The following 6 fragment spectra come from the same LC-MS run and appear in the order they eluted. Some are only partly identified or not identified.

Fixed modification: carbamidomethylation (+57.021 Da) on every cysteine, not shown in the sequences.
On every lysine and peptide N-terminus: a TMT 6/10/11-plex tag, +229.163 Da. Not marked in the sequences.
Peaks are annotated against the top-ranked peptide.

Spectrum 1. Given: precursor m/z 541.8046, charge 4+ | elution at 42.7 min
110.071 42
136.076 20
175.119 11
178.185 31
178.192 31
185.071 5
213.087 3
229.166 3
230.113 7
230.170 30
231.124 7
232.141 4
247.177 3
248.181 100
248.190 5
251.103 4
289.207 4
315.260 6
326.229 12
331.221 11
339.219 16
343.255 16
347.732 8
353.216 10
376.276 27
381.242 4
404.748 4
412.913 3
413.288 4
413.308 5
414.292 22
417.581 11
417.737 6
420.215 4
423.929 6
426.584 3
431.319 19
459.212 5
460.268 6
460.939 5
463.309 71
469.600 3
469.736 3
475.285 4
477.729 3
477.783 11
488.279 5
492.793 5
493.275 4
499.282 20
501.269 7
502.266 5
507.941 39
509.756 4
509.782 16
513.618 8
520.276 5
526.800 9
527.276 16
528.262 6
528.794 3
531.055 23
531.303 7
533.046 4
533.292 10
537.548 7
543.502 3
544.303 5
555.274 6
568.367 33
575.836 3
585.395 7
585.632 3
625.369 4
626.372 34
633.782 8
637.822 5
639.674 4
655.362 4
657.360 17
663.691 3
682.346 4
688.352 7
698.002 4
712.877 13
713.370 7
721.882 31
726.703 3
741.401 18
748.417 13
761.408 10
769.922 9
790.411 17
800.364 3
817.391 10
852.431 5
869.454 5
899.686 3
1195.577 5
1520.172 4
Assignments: no ion series assigned
Top hit: no confident match

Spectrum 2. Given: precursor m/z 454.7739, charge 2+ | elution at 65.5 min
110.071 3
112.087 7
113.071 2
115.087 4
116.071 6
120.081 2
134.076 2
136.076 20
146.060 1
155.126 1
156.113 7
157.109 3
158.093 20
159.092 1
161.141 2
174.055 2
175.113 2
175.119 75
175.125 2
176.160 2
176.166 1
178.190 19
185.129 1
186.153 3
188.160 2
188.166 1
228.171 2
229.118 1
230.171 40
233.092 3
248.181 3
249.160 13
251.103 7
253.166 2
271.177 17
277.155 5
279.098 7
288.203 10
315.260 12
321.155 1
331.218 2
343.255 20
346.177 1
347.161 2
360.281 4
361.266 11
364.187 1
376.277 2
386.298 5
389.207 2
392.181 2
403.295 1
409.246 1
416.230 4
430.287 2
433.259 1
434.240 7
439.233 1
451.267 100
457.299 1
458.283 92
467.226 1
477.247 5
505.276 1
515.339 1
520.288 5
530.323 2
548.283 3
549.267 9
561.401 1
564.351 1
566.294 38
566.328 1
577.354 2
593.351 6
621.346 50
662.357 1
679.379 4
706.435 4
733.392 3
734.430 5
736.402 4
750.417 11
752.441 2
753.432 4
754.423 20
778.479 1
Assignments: no ion series assigned
Top hit: no peptide assigned

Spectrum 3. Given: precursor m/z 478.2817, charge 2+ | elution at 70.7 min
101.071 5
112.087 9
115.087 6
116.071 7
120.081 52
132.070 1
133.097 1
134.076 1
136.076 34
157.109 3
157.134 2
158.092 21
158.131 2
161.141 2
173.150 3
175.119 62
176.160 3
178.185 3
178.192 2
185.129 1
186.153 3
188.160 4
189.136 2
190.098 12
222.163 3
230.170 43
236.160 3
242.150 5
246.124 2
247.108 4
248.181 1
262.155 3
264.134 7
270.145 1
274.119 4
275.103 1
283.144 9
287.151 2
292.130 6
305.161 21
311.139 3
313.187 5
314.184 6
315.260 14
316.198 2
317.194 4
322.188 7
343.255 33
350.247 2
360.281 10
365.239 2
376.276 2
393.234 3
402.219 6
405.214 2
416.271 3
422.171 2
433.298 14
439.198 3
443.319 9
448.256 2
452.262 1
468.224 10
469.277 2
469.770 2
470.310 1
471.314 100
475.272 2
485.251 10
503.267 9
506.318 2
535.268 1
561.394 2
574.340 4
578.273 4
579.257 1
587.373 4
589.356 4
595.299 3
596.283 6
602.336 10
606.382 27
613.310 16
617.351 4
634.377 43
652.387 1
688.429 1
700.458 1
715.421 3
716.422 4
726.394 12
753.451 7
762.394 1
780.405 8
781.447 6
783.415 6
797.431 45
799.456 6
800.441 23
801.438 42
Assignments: no ion series assigned
Top hit: none found

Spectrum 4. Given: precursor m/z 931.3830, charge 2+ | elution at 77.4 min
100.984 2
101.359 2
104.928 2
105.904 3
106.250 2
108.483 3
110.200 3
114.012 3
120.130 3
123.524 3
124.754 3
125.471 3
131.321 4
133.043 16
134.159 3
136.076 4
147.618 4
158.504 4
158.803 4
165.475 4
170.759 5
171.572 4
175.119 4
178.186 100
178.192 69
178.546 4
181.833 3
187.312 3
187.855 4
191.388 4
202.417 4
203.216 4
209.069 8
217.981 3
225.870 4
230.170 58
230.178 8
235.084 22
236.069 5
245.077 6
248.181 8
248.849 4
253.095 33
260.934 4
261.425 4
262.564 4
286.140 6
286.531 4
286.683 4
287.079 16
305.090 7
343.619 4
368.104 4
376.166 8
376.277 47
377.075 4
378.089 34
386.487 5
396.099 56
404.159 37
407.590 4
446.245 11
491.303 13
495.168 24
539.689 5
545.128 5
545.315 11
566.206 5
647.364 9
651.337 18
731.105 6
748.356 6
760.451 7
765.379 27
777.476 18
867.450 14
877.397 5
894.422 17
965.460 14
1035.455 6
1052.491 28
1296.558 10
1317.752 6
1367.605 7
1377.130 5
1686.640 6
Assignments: no ion series assigned
Top hit: no peptide assigned

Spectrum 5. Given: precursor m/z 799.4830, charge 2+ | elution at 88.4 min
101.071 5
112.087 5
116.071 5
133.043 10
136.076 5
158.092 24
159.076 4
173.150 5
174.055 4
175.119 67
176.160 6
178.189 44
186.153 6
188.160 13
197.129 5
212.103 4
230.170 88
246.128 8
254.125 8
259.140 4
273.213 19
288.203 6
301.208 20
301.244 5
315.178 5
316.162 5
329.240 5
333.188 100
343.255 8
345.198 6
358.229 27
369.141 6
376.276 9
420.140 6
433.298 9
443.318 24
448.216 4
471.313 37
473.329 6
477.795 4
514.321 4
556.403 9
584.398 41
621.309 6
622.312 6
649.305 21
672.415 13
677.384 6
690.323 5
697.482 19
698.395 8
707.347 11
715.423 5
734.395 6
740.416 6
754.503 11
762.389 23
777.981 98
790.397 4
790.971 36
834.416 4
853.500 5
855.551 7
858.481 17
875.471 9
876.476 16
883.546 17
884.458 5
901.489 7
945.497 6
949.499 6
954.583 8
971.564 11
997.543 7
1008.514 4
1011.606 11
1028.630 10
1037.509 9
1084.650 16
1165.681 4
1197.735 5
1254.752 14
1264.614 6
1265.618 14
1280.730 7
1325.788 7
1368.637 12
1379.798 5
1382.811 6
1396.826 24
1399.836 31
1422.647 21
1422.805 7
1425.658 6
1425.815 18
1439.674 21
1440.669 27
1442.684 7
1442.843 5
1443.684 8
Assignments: 376.276: y1 | 433.298: y2 | 358.229: b2 | 471.313: b3 | 584.398: b4 | 697.482: b5 | 754.503: b6 | 884.458: y7-NH3 | 997.543: y8-NH3 | 443.318: a3 | 556.403: a4 | 790.971: p-NH3++ | 133.043: imm. C(cam) | 230.170: tag ion
Top hit: GALLLGPPGCGK
P(correct): 65%
Runners-up: none found

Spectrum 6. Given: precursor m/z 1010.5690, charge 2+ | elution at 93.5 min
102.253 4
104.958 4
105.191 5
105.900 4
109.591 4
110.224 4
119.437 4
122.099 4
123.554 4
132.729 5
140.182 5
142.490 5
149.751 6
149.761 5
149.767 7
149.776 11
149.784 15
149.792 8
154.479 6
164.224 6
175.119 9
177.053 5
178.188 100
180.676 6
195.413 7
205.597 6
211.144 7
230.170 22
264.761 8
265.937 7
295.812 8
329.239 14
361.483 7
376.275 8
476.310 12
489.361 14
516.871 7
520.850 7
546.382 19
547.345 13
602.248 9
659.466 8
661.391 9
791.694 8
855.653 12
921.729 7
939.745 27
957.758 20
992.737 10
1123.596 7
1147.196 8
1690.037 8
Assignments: 376.275: y1 | 489.361: y2 | 546.382: y3 | 659.466: y4 | 329.239: b1 | 476.310: b2 | 547.345: b3 | 661.391: b4 | 230.170: tag ion
Top hit: VFANAPDSACVIGLK
P(correct): 95%
Runners-up: none found
Chemical formula: C85[13C]8H152N20[15N]2O25S
Precursor mass error: +0.3 ppm
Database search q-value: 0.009
Protein: ATP-dependent 6-phosphofructokinase, liver type (PFKL, P17858)
Position in protein: 699-713

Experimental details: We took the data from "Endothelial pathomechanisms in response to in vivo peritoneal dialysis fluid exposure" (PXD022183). Organism(s): Homo sapiens. Enzyme: trypsin. The fragmentation method was HCD, and the measurements were made on Q Exactive.